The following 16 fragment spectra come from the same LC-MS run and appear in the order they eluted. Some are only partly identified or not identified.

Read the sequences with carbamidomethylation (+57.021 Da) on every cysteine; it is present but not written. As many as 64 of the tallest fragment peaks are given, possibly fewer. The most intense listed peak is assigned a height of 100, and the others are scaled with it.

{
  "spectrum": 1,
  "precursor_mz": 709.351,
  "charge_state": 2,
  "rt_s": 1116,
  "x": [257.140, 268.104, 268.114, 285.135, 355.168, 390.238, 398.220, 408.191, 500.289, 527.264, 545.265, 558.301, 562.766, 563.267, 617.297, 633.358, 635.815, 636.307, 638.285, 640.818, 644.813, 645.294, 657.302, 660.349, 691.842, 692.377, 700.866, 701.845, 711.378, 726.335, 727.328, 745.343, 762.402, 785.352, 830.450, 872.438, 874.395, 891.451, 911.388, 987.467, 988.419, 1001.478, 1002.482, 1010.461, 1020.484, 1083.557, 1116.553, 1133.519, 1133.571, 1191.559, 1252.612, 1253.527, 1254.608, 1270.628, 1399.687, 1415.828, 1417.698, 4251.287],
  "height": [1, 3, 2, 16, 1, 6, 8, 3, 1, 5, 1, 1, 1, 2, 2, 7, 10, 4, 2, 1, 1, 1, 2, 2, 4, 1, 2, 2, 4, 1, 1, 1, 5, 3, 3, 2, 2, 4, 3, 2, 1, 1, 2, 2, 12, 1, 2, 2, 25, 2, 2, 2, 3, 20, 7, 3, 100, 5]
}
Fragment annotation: 1417.698 -> p; 1133.571 -> y10; 1270.628 -> y11; 285.135 -> b2; 1020.484 -> y9; 635.815 -> y11++; 398.220 -> b3; 633.358 -> y6; 390.238 -> y3; 527.264 -> b4; 762.402 -> y7; 891.451 -> y8; 636.307 -> b11++; 911.388 -> b8-H2O; 785.352 -> b6; 638.285 -> b5-H2O; 1010.461 -> b9-H2O; 1252.612 -> y11-H2O; 1002.482 -> y9-H2O; 1116.553 -> y10-NH3; 257.140 -> a2
Peptide: FHLEEEGSVKDK
Estimated probability: 99%
Mods: none
Formula: C62H96N16O22
Monoisotopic mass: 1416.6885 Da
Bonds covered: 8 of 11

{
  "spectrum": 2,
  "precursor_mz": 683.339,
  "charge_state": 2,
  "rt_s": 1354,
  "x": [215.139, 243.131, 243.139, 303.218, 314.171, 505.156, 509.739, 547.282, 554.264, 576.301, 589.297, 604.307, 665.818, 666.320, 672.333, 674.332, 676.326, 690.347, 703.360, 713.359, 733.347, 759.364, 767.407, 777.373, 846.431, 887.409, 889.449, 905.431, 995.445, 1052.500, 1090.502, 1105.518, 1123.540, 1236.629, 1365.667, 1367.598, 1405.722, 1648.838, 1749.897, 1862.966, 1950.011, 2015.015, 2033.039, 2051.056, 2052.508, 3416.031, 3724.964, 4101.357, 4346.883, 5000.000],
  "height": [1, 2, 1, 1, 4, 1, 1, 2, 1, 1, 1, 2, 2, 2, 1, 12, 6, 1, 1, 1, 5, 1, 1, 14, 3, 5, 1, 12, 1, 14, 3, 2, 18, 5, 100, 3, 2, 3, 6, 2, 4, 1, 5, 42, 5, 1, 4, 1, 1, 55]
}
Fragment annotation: 1365.667 -> p; 1123.540 -> y9; 777.373 -> y6; 1052.500 -> y8; 674.332 -> p-H2O++; 905.431 -> y7; 676.326 -> y5; 1236.629 -> y10; 314.171 -> b3; 547.282 -> y4; 1105.518 -> y9-H2O; 243.131 -> b2; 690.347 -> b6; 759.364 -> y6-H2O; 215.139 -> a2; 589.297 -> b5; 672.333 -> b6-H2O
Peptide: ELAFQTEEDRK
Estimated probability: 99%
Mods: none
Formula: C58H92N16O22
Monoisotopic mass: 1364.6572 Da
Bonds covered: 7 of 10
Likely co-fragmented peptide: YNEDLETAQER, 2+, precursor 684.31. Ions: 604.307 -> y5; 733.347 -> y6; 846.431 -> y7; 1090.502 -> y9

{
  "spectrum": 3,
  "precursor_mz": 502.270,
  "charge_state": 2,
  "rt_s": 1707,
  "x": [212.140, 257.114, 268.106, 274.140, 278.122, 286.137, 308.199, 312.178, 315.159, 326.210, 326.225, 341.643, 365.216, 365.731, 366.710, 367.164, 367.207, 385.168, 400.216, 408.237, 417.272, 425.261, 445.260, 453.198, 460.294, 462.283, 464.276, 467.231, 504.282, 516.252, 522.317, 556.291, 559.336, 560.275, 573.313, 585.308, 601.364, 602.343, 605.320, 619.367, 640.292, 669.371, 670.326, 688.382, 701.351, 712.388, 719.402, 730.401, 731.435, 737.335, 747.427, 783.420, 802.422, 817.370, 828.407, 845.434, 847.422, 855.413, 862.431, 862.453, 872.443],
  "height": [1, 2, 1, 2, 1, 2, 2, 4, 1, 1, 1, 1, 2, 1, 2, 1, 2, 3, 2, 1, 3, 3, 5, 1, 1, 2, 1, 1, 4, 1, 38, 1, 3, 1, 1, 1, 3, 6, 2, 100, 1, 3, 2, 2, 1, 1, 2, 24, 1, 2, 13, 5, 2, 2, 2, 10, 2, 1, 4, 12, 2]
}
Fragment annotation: 619.367 -> y5; 522.317 -> y4; 730.401 -> y6-NH3; 747.427 -> y6; 862.453 -> y7; 845.434 -> y7-NH3; 602.343 -> y5-NH3; 445.260 -> int(PPLH); 312.178 -> y2; 385.168 -> b3; 425.261 -> y3; 257.114 -> b2; 308.199 -> int(PPL); 367.164 -> b3-H2O; 408.237 -> y3-NH3
Peptide: [Acetyl]-VDQPPLHR
Estimated probability: 99%
Mods: acetylation on the N-terminus
Formula: C44H70N14O13
Monoisotopic mass: 1002.5247 Da
Bonds covered: 6 of 7

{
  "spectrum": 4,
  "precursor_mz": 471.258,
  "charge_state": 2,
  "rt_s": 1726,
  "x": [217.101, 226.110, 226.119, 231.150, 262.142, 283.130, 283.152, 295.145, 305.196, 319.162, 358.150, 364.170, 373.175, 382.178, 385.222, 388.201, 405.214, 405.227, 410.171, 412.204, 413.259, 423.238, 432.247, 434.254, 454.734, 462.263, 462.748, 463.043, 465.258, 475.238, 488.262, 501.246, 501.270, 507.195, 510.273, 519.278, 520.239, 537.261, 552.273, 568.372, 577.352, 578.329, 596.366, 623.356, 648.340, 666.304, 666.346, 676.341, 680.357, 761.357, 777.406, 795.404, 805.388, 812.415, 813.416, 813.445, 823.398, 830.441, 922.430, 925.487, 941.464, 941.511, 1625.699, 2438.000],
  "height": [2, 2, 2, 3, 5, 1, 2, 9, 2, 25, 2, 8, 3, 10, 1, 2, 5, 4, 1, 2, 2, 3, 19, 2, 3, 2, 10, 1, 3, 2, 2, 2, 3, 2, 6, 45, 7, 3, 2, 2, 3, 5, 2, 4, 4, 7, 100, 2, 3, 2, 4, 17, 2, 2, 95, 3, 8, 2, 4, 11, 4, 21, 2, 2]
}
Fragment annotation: 666.346 -> y6; 813.416 -> y7; 519.278 -> y5; 319.162 -> y3; 941.511 -> p; 432.247 -> y4; 795.404 -> b7; 382.178 -> int(FFS); 462.748 -> p-NH3++; 295.145 -> int(FF); 510.273 -> b4; 405.214 -> int(FSIG); 262.142 -> y2; 623.356 -> b5; 648.340 -> y6-H2O; 405.227 -> b3-H2O; 373.175 -> int(SIGD); 501.270 -> y5-H2O; 423.238 -> b3
Peptide: KFFSIGDK
Estimated probability: 99%
Mods: none
Formula: C45H68N10O12
Monoisotopic mass: 940.5018 Da
Bonds covered: 7 of 7

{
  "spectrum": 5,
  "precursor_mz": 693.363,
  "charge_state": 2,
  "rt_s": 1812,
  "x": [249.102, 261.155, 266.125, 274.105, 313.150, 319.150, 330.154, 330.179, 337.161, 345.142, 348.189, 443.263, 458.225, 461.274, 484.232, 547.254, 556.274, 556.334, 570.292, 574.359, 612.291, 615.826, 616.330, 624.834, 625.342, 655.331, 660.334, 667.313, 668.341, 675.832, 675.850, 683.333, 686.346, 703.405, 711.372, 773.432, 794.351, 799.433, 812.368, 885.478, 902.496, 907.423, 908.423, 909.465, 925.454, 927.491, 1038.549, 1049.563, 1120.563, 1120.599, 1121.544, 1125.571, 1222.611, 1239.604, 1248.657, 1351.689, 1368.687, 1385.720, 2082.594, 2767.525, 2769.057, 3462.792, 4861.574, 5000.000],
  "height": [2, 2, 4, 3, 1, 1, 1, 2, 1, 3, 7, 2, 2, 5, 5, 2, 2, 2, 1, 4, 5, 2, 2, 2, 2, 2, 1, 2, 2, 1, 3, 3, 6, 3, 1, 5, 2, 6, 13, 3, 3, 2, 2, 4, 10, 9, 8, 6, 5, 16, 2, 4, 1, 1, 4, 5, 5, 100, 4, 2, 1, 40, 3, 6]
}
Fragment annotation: 1385.720 -> p; 1120.599 -> y10; 812.368 -> b7; 925.454 -> b8; 1038.549 -> b9; 348.189 -> y3; 1049.563 -> y9; 612.291 -> b5; 484.232 -> b4; 461.274 -> y4; 574.359 -> y5; 1248.657 -> y11; 1125.571 -> b10; 266.125 -> b2; 902.496 -> y8; 703.405 -> y6; 683.333 -> b6; 885.478 -> y8-NH3; 616.330 -> y11-NH3++; 249.102 -> b2-NH3; 655.331 -> a6; 908.423 -> b8-NH3; 625.342 -> y11++ isotope; 443.263 -> y4-H2O; 615.826 -> y11-H2O++; 794.351 -> b7-H2O; 624.834 -> y11++; 261.155 -> y2; 330.179 -> y3-H2O; 319.150 -> b3-H2O; 1239.604 -> b11; 337.161 -> b3
Peptide: HQAFQAEILSNK
Estimated probability: 99%
Mods: none
Formula: C61H96N18O19
Monoisotopic mass: 1384.7099 Da
Bonds covered: 11 of 11

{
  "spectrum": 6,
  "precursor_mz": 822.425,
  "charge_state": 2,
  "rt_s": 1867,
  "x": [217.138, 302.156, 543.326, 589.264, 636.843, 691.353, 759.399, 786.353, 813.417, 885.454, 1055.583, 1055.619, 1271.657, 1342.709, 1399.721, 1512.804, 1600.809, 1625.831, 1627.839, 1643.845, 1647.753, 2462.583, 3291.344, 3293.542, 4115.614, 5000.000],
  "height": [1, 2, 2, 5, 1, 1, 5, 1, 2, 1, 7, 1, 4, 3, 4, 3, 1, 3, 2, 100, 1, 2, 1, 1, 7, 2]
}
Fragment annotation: 1643.845 -> p; 1055.583 -> y10; 589.264 -> b6; 759.399 -> y7; 1399.721 -> y14; 1271.657 -> y12; 1342.709 -> y13; 1512.804 -> y15; 302.156 -> b3; 543.326 -> y5; 813.417 -> p-H2O++; 217.138 -> a2; 691.353 -> y14-H2O++; 885.454 -> b9
Peptide: MLGATDPAKSEPGTIR
Estimated probability: 90%
Mods: none
Formula: C69H118N20O24S
Monoisotopic mass: 1642.8349 Da
Bonds covered: 7 of 15

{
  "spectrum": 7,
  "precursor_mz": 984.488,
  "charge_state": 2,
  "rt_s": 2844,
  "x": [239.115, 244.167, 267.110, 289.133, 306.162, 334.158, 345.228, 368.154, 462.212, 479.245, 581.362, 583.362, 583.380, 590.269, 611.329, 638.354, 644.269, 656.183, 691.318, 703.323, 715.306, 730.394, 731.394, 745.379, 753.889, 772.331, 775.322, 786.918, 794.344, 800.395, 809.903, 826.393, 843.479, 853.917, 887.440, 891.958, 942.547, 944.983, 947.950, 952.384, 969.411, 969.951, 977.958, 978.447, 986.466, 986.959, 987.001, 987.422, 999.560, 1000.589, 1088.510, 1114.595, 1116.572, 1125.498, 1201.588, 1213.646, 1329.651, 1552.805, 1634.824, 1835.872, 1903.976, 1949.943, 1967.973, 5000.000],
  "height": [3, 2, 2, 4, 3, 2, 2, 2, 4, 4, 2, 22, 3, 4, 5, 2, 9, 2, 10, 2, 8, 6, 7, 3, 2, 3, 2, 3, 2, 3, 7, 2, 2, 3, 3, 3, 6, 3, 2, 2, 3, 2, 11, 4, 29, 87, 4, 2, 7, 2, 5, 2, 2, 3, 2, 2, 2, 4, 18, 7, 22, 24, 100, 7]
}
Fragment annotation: 1967.973 -> p; 583.362 -> y6; 1634.824 -> y15; 691.318 -> b5; 999.560 -> y10; 730.394 -> y7; 942.547 -> y9; 590.269 -> b4; 462.212 -> b3; 306.162 -> a2; 745.379 -> y14-NH3++; 1125.498 -> b9; 853.917 -> b15-H2O++; 969.411 -> b7; 334.158 -> b2; 1114.595 -> y11; 244.167 -> y2; 753.889 -> y14++; 843.479 -> y8; 952.384 -> b7-NH3
Peptide: WFQQTYDGVIM[Oxidation]PGGKPK
Estimated probability: 99%
Mods: oxidation on M11
Formula: C91H134N22O25S
Monoisotopic mass: 1966.9611 Da
Bonds covered: 11 of 16

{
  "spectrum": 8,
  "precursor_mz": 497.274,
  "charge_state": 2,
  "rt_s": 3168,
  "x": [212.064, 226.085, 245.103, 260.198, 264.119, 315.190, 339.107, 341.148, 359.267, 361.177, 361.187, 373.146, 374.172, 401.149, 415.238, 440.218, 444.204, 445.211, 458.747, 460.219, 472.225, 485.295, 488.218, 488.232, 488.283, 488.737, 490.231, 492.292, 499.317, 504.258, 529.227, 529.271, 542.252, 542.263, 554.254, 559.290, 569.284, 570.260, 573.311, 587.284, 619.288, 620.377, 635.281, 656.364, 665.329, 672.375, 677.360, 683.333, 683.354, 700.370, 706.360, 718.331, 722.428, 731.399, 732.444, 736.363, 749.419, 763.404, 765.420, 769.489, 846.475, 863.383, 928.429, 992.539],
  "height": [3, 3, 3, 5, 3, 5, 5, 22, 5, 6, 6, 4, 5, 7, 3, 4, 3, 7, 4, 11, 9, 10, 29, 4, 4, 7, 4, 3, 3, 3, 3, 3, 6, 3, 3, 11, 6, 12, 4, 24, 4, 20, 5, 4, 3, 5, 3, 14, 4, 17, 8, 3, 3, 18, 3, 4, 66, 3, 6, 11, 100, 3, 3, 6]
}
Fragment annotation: 846.475 -> y7; 749.419 -> y6; 488.218 -> b4; 587.284 -> int(PENFV); 341.148 -> int(PEN); 620.377 -> y5; 731.399 -> y6-H2O; 700.370 -> int(PENFVL); 460.219 -> a4; 361.187 -> int(NFV); 374.172 -> b3; 260.198 -> y2; 359.267 -> y3; 635.281 -> b5; 490.231 -> int(ENFV)
Peptide: FPENFVLK
Estimated probability: 99%
Mods: none
Formula: C49H72N10O12
Monoisotopic mass: 992.5331 Da
Bonds covered: 6 of 7

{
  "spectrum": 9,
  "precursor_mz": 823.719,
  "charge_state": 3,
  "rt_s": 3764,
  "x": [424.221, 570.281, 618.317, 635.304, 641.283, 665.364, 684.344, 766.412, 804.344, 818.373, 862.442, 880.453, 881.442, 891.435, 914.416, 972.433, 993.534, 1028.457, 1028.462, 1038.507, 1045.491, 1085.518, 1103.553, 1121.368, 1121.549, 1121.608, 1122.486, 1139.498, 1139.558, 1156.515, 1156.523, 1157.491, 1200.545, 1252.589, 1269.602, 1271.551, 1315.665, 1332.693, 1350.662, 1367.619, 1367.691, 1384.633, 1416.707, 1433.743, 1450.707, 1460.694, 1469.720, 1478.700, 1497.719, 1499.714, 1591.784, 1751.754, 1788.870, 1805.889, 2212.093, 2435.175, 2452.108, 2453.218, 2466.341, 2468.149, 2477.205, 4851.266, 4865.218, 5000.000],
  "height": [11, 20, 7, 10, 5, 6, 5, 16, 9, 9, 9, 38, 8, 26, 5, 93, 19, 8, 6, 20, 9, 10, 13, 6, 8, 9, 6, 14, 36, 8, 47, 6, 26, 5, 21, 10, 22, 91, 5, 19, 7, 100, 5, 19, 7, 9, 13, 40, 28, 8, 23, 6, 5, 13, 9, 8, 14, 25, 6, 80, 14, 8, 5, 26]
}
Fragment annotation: 1384.633 -> b12; 972.433 -> y8; 1156.523 -> b10; 1497.719 -> b13; 1200.545 -> y10; 1269.602 -> b11; 1367.619 -> b12-NH3; 1139.498 -> b10-NH3; 1469.720 -> a13; 1085.518 -> y9; 635.304 -> b11++; 804.344 -> y6; 1028.462 -> b9; 1252.589 -> b11-NH3; 914.416 -> b8; 641.283 -> y5
Peptide: LPSAHTCFNQLDLPAYESYDK
Estimated probability: 90%
Mods: only the fixed ones
Formula: C110H161N27O36S
Monoisotopic mass: 2468.1318 Da
Bonds covered: 8 of 20

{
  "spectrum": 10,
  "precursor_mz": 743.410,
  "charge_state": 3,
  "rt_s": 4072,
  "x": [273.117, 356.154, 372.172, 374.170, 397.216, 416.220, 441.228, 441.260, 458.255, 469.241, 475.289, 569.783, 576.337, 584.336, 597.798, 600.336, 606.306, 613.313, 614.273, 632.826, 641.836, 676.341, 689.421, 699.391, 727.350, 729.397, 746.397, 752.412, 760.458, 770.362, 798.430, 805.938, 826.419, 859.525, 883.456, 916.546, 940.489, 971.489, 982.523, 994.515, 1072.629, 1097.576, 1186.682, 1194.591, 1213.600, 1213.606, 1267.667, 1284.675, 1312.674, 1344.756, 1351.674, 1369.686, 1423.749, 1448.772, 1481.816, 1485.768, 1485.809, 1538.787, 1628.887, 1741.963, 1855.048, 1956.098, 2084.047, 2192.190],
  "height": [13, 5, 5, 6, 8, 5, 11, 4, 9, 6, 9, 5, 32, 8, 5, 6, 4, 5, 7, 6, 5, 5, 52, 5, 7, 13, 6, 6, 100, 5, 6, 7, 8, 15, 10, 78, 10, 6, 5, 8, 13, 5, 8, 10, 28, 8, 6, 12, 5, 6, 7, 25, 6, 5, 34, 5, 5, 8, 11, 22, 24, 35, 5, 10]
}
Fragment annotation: 760.458 -> y7; 916.546 -> y9; 689.421 -> y6; 1956.098 -> y20; 1481.816 -> y16; 576.337 -> y5; 1213.600 -> b13; 1369.686 -> b15; 1855.048 -> y19; 1741.963 -> y18; 859.525 -> y8; 1072.629 -> y11; 729.397 -> b7-H2O; 273.117 -> b3; 1284.675 -> a14; 1628.887 -> y17; 475.289 -> y4; 1186.682 -> y13; 1351.674 -> b15-H2O; 805.938 -> y17-H2O++; 1344.756 -> y15; 469.241 -> b5-H2O; 600.336 -> b6; 971.489 -> b9; 374.170 -> b4; 676.341 -> b15-H2O++; 356.154 -> b4-H2O; 1312.674 -> b14; 569.783 -> b12-H2O++
Peptide: SGQTLLFHSAGGGVGVALTQLSK
Estimated probability: 99%
Mods: none
Formula: C98H162N28O31
Monoisotopic mass: 2227.1961 Da
Bonds covered: 16 of 22

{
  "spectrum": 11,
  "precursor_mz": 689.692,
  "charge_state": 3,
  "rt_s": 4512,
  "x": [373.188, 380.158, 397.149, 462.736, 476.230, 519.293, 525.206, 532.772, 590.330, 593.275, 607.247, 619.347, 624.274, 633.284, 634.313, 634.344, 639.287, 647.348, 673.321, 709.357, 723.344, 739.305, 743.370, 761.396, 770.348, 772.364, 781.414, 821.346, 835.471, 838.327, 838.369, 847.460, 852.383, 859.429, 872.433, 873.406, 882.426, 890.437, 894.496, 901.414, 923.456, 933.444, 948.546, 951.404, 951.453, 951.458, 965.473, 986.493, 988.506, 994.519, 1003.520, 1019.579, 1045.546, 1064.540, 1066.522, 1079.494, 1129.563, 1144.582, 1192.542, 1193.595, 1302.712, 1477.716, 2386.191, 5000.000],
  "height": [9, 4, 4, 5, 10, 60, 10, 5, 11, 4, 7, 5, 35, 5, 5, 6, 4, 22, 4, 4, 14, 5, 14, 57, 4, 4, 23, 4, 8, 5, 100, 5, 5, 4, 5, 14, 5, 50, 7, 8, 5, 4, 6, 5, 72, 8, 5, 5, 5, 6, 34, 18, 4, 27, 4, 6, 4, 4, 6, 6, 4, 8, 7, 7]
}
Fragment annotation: 838.369 -> b8; 951.453 -> b9; 519.293 -> y5; 761.396 -> y8; 890.437 -> y9; 624.274 -> b6; 1003.520 -> y10; 1064.540 -> b10; 647.348 -> y7; 873.406 -> y9-NH3; 723.344 -> b7; 590.330 -> y6; 525.206 -> b5; 476.230 -> b9++; 373.188 -> int(GAPF); 1477.716 -> b14; 607.247 -> b6-NH3; 986.493 -> y10-NH3; 923.456 -> a9; 532.772 -> b10++; 872.433 -> y9-H2O; 821.346 -> b8-NH3; 933.444 -> b9-H2O; 397.149 -> b4
Peptide: SGHDQVVDILLENGAPFGAK
Estimated probability: 50%
Alternative assignments: SGHDQVVDLLLENGAPFGAK - 50%
Likely co-fragmented peptide: SFSYLFDSLATK, 2+, precursor 689.85. Ions: 634.344 -> y6; 781.414 -> y7; 894.496 -> y8; 1144.582 -> y10

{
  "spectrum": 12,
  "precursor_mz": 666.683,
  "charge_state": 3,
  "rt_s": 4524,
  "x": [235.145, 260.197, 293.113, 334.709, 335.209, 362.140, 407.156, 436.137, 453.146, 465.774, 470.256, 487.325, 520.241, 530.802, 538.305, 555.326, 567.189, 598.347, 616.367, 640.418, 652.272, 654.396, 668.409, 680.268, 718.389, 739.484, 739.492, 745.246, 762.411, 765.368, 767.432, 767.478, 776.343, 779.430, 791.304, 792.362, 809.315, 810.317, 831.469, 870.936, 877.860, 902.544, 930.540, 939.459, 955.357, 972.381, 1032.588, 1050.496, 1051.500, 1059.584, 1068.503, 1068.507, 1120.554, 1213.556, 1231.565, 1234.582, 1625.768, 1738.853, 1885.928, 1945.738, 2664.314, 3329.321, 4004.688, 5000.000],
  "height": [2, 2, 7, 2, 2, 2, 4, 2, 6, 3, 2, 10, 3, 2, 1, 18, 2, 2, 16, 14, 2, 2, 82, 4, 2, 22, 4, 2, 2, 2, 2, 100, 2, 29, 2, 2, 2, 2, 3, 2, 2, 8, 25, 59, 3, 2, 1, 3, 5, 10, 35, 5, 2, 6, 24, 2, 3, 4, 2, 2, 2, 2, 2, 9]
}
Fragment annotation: 767.478 -> b7; 668.409 -> b6; 939.459 -> y7; 1068.503 -> y8; 779.430 -> y6; 930.540 -> b8; 1231.565 -> y9; 739.484 -> a7; 555.326 -> b5; 616.367 -> y5; 640.418 -> a6; 1059.584 -> b9; 487.325 -> y4; 902.544 -> a8; 293.113 -> int(YE); 453.146 -> int(YEC); 1213.556 -> y9-H2O; 407.156 -> int(YEN); 1738.853 -> b14; 1625.768 -> b13; 1050.496 -> y8-H2O; 520.241 -> int(YENL); 465.774 -> b8++; 762.411 -> y6-NH3; 567.189 -> int(CYEN); 334.709 -> b6++; 260.197 -> y2
Peptide: IRDIGLVYECYENLIK
Estimated probability: 99%
Mods: only the fixed ones
Formula: C90H144N22O27S
Monoisotopic mass: 1997.0292 Da
Bonds covered: 10 of 15

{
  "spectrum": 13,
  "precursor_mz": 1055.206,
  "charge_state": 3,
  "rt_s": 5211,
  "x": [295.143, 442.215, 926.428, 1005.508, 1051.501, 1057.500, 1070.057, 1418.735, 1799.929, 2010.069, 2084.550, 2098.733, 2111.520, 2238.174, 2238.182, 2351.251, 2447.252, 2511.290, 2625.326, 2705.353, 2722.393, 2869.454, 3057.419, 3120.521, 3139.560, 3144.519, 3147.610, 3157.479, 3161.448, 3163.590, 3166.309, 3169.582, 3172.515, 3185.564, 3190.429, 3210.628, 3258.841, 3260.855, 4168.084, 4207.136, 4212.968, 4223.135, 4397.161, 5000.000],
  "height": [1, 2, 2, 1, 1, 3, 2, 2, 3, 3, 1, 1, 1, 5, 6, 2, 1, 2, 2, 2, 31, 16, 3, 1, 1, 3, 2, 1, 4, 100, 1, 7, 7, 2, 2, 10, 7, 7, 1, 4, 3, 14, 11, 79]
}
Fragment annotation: 3163.590 -> p; 2722.393 -> y24; 2869.454 -> y25; 2238.174 -> y20; 2010.069 -> y18; 1799.929 -> y16; 442.215 -> b3; 2511.290 -> y22; 2705.353 -> y24-NH3; 1418.735 -> y12; 926.428 -> b7; 2351.251 -> y21; 1070.057 -> y19++; 2625.326 -> y23; 295.143 -> b2
Peptide: FFFPNCIVEPIPVGQPAKDYLEQNVNK
Estimated probability: 90%
Mods: only the fixed ones
Formula: C147H219N35O41S
Monoisotopic mass: 3162.5848 Da
Bonds covered: 10 of 26

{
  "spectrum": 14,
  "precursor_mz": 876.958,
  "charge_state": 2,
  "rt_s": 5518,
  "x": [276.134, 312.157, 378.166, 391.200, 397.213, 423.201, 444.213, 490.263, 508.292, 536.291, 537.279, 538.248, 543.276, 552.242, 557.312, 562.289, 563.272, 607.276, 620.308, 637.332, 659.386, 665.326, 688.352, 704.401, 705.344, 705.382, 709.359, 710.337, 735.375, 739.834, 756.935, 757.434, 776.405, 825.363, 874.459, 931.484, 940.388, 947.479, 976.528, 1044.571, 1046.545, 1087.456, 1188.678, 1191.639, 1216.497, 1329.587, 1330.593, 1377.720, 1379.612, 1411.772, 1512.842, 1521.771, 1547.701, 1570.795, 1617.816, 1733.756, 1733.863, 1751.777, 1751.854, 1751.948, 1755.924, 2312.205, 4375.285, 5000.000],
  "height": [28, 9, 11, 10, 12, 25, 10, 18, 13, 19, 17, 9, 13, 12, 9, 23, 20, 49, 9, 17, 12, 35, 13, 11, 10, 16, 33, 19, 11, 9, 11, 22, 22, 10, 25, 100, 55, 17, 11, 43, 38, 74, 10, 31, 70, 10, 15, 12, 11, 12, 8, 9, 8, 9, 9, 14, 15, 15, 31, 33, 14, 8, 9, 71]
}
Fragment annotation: 931.484 -> y8; 1044.571 -> y9; 709.359 -> b6; 1191.639 -> y10; 874.459 -> y7; 562.289 -> b5; 735.375 -> y12++
Peptide: ALVYDFIGSELQELR
Estimated probability: 90%
Mods: none
Formula: C80H125N19O25
Monoisotopic mass: 1751.9094 Da
Bonds covered: 5 of 14
Likely co-fragmented peptide: GFAFLEFDDFDSVDK, 2+, precursor 876.39. Ions: 276.134 -> b3; 423.201 -> b4; 536.291 -> b5; 563.272 -> y5; 665.326 -> b6; 710.337 -> y6; 825.363 -> y7; 940.388 -> y8; 1087.456 -> y9; 1216.497 -> y10; 1329.587 -> y11; 1547.701 -> y13

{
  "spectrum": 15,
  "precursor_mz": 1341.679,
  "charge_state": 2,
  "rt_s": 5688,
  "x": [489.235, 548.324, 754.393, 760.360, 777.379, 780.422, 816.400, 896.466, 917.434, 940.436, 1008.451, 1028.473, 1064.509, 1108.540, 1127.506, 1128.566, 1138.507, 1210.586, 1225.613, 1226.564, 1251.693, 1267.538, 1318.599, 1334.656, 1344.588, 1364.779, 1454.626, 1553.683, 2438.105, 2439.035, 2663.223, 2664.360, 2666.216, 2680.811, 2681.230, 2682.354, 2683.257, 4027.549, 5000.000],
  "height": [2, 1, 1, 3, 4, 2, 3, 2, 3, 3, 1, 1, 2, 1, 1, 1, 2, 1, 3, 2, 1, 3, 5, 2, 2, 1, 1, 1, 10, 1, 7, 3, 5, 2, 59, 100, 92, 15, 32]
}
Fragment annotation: 1318.599 -> y12; 896.466 -> b9; 754.393 -> b7; 1251.693 -> b12; 1128.566 -> y21-NH3++; 1364.779 -> b13; 1008.451 -> y9
Peptide: LPAQAICAALELLPVNGDNNSSWTK
Estimated probability: 60%

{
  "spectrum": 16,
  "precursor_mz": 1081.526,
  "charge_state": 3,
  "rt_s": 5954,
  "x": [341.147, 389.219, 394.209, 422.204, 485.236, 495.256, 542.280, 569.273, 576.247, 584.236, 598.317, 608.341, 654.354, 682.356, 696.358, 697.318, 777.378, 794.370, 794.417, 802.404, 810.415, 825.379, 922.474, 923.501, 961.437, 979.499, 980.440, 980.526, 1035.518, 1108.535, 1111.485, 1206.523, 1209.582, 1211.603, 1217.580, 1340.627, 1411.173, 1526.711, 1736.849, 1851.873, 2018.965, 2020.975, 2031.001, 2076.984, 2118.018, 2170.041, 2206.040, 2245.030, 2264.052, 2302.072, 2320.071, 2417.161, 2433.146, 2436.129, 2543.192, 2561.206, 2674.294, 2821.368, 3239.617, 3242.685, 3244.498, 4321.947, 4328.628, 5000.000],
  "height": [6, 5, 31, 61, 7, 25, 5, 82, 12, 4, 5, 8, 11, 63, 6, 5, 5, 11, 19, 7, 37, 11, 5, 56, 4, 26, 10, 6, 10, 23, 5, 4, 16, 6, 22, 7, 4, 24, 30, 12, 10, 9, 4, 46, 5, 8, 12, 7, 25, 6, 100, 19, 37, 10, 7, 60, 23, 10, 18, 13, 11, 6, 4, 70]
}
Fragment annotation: 2320.071 -> y21; 569.273 -> b6; 682.356 -> b7; 422.204 -> b5; 2561.206 -> y23; 923.501 -> b9; 2076.984 -> y18; 810.415 -> b8; 2433.146 -> y22; 394.209 -> a5; 1736.849 -> y14; 979.499 -> y8; 2264.052 -> b22; 495.256 -> y4; 1526.711 -> y12; 2674.294 -> y24; 1108.535 -> y9; 794.417 -> y6; 1209.582 -> y10; 2206.040 -> y19; 1851.873 -> y15; 2821.368 -> y25; 608.341 -> y5; 2245.030 -> y20-H2O; 2543.192 -> y23-H2O; 1340.627 -> y11; 341.147 -> int(GEGP); 2302.072 -> y21-H2O; 980.526 -> b10; 922.474 -> y7; 389.219 -> int(FIQ); 2118.018 -> b21-NH3; 1411.173 -> y25++
Peptide: [Gln->pyro-Glu]-QGGPVFIQIGGEGPADPIWMTEGQWINYAK
Estimated probability: 99%
Mods: cyclisation to pyroglutamate on the N-terminus
Formula: C150H216N36O43S
Monoisotopic mass: 3241.5543 Da
Bonds covered: 19 of 29

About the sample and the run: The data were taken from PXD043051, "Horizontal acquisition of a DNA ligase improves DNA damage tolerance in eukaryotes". Sample: Adineta vaga. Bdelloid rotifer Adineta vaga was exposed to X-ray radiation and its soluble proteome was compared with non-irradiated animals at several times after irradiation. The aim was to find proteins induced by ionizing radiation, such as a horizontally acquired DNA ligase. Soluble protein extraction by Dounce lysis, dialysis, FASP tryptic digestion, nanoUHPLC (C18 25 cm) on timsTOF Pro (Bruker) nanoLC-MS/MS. Sample details: material: whole animal soluble protein extract. Digestion was done with trypsin. MS instrument: timsTOF Pro.